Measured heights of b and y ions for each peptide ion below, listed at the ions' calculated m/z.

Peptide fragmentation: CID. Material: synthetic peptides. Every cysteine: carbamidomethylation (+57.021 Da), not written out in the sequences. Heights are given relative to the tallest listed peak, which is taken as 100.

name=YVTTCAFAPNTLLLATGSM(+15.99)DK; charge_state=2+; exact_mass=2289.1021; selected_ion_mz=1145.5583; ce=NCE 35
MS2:
364.187;1 [b3]
409.175;1 [y3]
465.234;1 [b4]
496.207;1 [y4]
532.786;1 [y10++]
553.229;4 [y5]
583.310;1 [y11++]
625.265;1 [b5]
640.332;1 [y12++]
654.276;10 [y6]
688.858;1 [y13++]
696.302;4 [b6]
724.377;1 [y14++]
725.313;13 [y7]
833.429;1 [y16++]
838.398;12 [y8]
843.371;5 [b7]
913.445;1 [y17++]
914.408;12 [b8]
951.482;11 [y9]
963.969;3 [y18++]
1011.460;1 [b9]
1014.492;5 [y19++]
1064.027;1 [y20++]
1064.566;3 [y10]
1125.503;1 [b10]
1165.613;2 [y11]
1226.551;1 [b11]
1279.656;1 [y12]
1339.635;3 [b12]
1376.709;100 [y13]
1447.746;39 [y14]
1452.719;4 [b13]
1565.803;4 [b14]
1594.815;16 [y15]
1636.840;3 [b15]
1665.852;7 [y16]
1737.888;2 [b16]
1794.909;1 [b17]
1825.882;3 [y17]
1926.930;1 [y18]
END

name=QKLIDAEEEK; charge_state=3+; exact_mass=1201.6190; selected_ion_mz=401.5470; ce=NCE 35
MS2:
129.084;11 [b2++]
147.113;17 [y1]
203.103;2 [y3++]
242.168;13 [b4++]
257.161;4 [b2]
267.624;24 [y4++]
276.155;89 [y2]
299.682;58 [b5++]
303.142;69 [y5++]
335.200;29 [b6++]
360.656;48 [y6++]
370.245;19 [b3]
405.198;12 [y3]
417.198;2 [y7++]
464.243;48 [b8++]
473.740;10 [y8++]
483.329;21 [b4]
528.764;12 [b9++]
534.241;100 [y4]
537.787;35 [y9++]
598.356;20 [b5]
605.278;83 [y5]
669.393;7 [b6]
720.305;43 [y6]
798.436;2 [b7]
833.389;3 [y7]
927.478;1 [b8]
946.473;2 [y8]
END

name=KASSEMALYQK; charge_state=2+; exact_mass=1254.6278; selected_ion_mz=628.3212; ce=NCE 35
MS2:
200.139;6 [b2]
252.127;1 [b5++]
275.171;8 [y2]
287.171;4 [b3]
317.647;1 [b6++]
353.165;1 [b7++]
374.203;1 [b4]
377.202;1 [y6++]
438.235;25 [y3]
485.239;3 [y8++]
491.239;5 [b9++]
503.246;8 [b5]
528.755;3 [y9++]
551.319;15 [y4]
555.268;43 [b10++]
564.274;100 [y10++]
622.356;8 [y5]
634.286;2 [b6]
705.324;11 [b7]
753.396;22 [y6]
818.408;43 [b8]
882.439;10 [y7]
969.471;10 [y8]
981.471;30 [b9]
1056.503;56 [y9]
1109.530;30 [b10]
1127.540;84 [y10]
END

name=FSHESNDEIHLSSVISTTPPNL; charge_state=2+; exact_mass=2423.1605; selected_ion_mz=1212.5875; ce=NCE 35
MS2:
343.198;2 [y3]
372.167;1 [b3]
440.250;100 [y4]
501.209;3 [b4]
541.298;13 [y5]
588.241;4 [b5]
642.346;2 [y6]
655.294;1 [b11++]
683.372;1 [y13++]
702.284;2 [b6]
729.378;15 [y7]
742.326;1 [b13++]
804.436;1 [y15++]
817.311;7 [b7]
842.462;13 [y8]
848.402;2 [b15++]
891.918;1 [b16++]
941.530;2 [y9]
942.442;1 [b17++]
946.354;4 [b8]
992.966;4 [b18++]
1028.562;3 [y10]
1041.492;8 [b19++]
1059.438;18 [b9]
1090.019;5 [b20++]
1115.594;12 [y11]
1147.040;32 [b21++]
1196.497;11 [b10]
1228.678;1 [y12]
1309.581;23 [b11]
1365.737;14 [y13]
1396.613;14 [b12]
1478.821;1 [y14]
1483.645;3 [b13]
1582.713;19 [b14]
1607.864;4 [y15]
1695.797;50 [b15]
1722.891;1 [y16]
1782.829;7 [b16]
1836.934;1 [y17]
1883.877;10 [b17]
1923.966;5 [y18]
1984.925;55 [b18]
END

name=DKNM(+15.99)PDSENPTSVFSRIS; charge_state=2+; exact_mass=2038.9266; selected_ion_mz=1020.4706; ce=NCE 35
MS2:
358.172;4 [b3]
375.235;3 [y3]
462.267;10 [y4]
497.272;1 [y9++]
505.208;8 [b4]
524.206;1 [b9++]
554.293;1 [y10++]
602.260;3 [b5]
609.336;46 [y5]
623.256;1 [b11++]
662.331;1 [y12++]
708.404;17 [y6]
716.306;2 [b13++]
717.287;28 [b6]
768.370;7 [y14++]
789.841;4 [b14++]
795.436;18 [y7]
804.319;4 [b7]
833.357;2 [b15++]
841.888;6 [y15++]
896.484;10 [y8]
898.910;9 [y16++]
911.407;24 [b16++]
933.362;13 [b8]
962.957;100 [y17++]
967.949;70 [b17++]
993.536;83 [y9]
1047.405;14 [b9]
1107.579;45 [y10]
1144.458;2 [b10]
1236.622;11 [y11]
1245.505;6 [b11]
1323.654;77 [y12]
1332.537;4 [b12]
1431.606;17 [b13]
1438.681;6 [y13]
1535.734;73 [y14]
1578.674;7 [b14]
1665.706;1 [b15]
1682.769;8 [y15]
1796.812;3 [y16]
1821.807;1 [b16]
END

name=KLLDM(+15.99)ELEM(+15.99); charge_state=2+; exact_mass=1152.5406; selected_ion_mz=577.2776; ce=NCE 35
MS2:
166.053;10 [y1]
242.186;3 [b2]
295.096;21 [y2]
355.270;18 [b3]
408.180;10 [y3]
430.233;1 [b7++]
470.297;13 [b4]
494.755;5 [b8++]
537.222;13 [y4]
617.333;13 [b5]
684.258;8 [y5]
746.375;15 [b6]
799.285;23 [y6]
859.459;69 [b7]
912.369;9 [y7]
988.502;100 [b8]
1025.453;1 [y8]
END

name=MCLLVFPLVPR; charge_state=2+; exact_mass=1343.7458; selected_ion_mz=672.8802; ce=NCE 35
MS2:
272.172;19 [y2]
291.192;1 [y5++]
292.078;10 [b2]
364.726;1 [y6++]
371.240;4 [y3]
405.162;21 [b3]
414.261;1 [y7++]
470.803;1 [y8++]
484.324;1 [y4]
518.247;1 [b4]
527.345;1 [y9++]
581.377;53 [y5]
607.360;2 [y10++]
617.315;52 [b5]
728.445;100 [y6]
764.383;36 [b6]
827.514;59 [y7]
861.436;1 [b7]
940.598;29 [y8]
974.520;5 [b8]
1053.682;22 [y9]
1073.589;35 [b9]
1170.641;1 [b10]
1213.713;1 [y10]
END

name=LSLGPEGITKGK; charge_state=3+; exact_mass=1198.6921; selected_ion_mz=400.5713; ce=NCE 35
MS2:
147.113;1 [y1]
201.123;13 [b2]
204.134;1 [y2]
217.142;1 [y4++]
273.684;1 [y5++]
302.195;2 [y6++]
314.207;1 [b3]
332.229;1 [y3]
366.716;1 [y7++]
371.229;2 [b4]
415.243;8 [y8++]
433.277;2 [y4]
443.753;31 [y9++]
468.282;1 [b5]
500.295;100 [y10++]
527.301;1 [b11++]
543.811;35 [y11++]
546.361;1 [y5]
597.324;1 [b6]
603.382;1 [y6]
654.346;1 [b7]
732.425;1 [y7]
767.430;1 [b8]
829.478;1 [y8]
886.499;1 [y9]
END

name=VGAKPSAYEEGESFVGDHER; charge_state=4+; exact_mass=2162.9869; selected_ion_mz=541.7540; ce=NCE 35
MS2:
157.097;1 [b2]
175.119;1 [y1]
178.618;1 [b4++]
186.087;1 [y4+++]
205.094;1 [y5+++]
221.114;1 [y3++]
227.145;2 [b5++]
228.134;3 [b3]
238.117;1 [y6+++]
287.140;2 [y7+++]
304.162;1 [y2]
306.179;2 [b7++]
307.138;8 [y5++]
316.151;6 [y8+++]
356.229;12 [b4]
356.672;12 [y6++]
359.165;1 [y9+++]
387.711;13 [b8++]
421.186;8 [y11+++]
430.206;12 [y7++]
441.220;5 [y3]
452.232;36 [b9++]
453.282;19 [b5]
464.201;13 [y12+++]
473.723;32 [y8++]
516.753;57 [b10++]
518.555;45 [y13+++]
545.264;1 [b11++]
556.247;4 [y4]
566.755;100 [y10++]
571.245;1 [y15+++]
603.596;7 [y16+++]
609.786;5 [b12++]
611.351;46 [b7]
613.269;18 [y5]
620.951;2 [b18+++]
631.276;73 [y11++]
646.294;10 [y17+++]
653.302;3 [b13++]
663.966;3 [b19+++]
669.973;13 [y18+++]
695.797;74 [y12++]
712.337;11 [y6]
726.836;4 [b14++]
774.414;26 [b8]
776.370;7 [b15++]
777.329;10 [y13++]
812.847;2 [y14++]
856.363;1 [y15++]
859.406;1 [y7]
862.394;1 [b17++]
903.457;13 [b9]
946.438;1 [y8]
995.445;1 [b19++]
1032.500;1 [b10]
1032.967;1 [y19++]
1075.480;1 [y9]
1089.521;1 [b11]
END